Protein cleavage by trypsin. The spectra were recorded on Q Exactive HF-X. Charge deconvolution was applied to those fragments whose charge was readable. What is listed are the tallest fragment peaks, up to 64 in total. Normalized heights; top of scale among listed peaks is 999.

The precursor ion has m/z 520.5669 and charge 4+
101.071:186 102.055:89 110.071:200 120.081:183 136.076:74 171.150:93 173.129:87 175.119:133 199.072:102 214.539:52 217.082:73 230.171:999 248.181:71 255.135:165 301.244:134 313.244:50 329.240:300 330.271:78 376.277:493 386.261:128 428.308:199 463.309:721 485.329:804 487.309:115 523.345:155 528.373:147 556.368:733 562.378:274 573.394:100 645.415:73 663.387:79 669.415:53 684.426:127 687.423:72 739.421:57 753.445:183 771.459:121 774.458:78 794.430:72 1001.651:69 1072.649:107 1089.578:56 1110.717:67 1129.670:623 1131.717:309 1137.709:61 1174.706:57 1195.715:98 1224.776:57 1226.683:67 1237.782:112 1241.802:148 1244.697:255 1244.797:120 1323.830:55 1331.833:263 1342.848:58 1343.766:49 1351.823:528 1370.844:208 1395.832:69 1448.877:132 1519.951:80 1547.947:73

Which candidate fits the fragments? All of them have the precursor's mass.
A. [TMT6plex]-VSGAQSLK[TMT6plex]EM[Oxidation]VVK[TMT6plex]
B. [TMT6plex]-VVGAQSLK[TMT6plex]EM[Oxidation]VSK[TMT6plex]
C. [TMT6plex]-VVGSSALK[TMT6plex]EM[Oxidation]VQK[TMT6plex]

B
Count the b and y ions that match: 2 for A, 13 for B and 4 for C.

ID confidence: 0.99
Fragment matches: Imm-Q at 101.071, Imm-E at 102.055, cleaved tag at 230.171, a1 at 301.244, b1 at 329.240, y1 at 376.277, b2 at 428.308, y2 at 463.309, b3 at 485.329, internal-K[TMT6plex]E at 487.309, a4 at 528.373, b4 at 556.368, y3 at 562.378, y4-CH4SO at 645.415, b5 at 684.426, internal-SLK[TMT6plex]E at 687.423, b6-H2O at 753.445, b6 at 771.459, y5-CH4SO at 774.458, y6-CH4SO at 1131.717, y6 at 1195.715, b8-NH3 at 1224.776, b8 at 1241.802, y7-CH4SO at 1244.797, y8-CH4SO at 1331.833, a9 at 1342.848, b9 at 1370.844, y8 at 1395.832